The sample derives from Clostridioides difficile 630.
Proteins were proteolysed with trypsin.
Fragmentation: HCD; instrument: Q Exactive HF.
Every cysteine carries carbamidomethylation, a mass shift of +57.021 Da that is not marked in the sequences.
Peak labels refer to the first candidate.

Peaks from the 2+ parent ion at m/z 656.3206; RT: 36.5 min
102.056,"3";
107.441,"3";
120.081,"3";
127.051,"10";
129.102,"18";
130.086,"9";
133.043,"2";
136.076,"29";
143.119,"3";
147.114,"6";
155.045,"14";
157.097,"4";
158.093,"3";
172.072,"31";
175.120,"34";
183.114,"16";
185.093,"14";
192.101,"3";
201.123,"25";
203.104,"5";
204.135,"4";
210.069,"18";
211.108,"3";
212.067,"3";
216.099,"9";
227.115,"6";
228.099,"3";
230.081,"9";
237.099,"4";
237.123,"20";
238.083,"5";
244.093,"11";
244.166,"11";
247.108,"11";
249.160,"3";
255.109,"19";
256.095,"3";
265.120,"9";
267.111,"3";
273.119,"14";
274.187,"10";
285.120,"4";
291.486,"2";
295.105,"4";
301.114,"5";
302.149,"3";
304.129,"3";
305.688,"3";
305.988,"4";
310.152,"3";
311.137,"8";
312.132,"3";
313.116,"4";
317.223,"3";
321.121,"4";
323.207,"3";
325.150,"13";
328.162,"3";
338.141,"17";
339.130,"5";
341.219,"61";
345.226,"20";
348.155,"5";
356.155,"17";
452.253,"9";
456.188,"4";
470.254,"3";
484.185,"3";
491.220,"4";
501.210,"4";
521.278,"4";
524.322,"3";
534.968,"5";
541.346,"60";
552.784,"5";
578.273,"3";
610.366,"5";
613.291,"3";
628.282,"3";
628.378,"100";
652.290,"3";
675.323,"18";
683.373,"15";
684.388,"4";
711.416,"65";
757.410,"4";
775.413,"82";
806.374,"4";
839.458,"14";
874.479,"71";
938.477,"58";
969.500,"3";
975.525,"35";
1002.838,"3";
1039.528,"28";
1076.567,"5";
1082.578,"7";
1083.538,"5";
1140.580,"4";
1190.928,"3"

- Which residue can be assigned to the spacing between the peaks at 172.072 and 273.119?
  Subtraction gives 101.047, which matches the residue mass of threonine (T) (101.048).

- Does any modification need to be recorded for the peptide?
  Yes, it carries oxidation on M6.

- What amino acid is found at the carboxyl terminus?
  Residue: arginine (R).

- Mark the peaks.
  136.076 -> imm Y, 155.045 -> b2-NH3+, 157.097 -> internal SP-CO, 158.093 -> y1-NH3+, 172.072 -> b2+, 175.120 -> y1+, 185.093 -> internal SP, 203.104 -> internal TT, 216.099 -> internal NT, 237.123 -> internal TY-CO, 247.108 -> internal TY-H2O, 255.109 -> b3-H2O+, 256.095 -> b3-NH3+, 265.120 -> internal TY, 273.119 -> b3+, 274.187 -> y2+, 305.688 -> y6-H2O++, 345.226 -> y3+, 356.155 -> b4-H2O+, 524.322 -> y5-NH3+, 541.346 -> y5+, 610.366 -> y6-H2O+, 628.378 -> y6+, 711.416 -> y7-CH4SO+, 757.410 -> y7-H2O+, 775.413 -> y7+, 874.479 -> y8-CH4SO+, 938.477 -> y8+, 975.525 -> y9-CH4SO+, 1039.528 -> y9+, 1076.567 -> y10-CH4SO+, 1140.580 -> y10+

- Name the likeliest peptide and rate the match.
  GNTTYM(+15.99)SPVAVR, 99%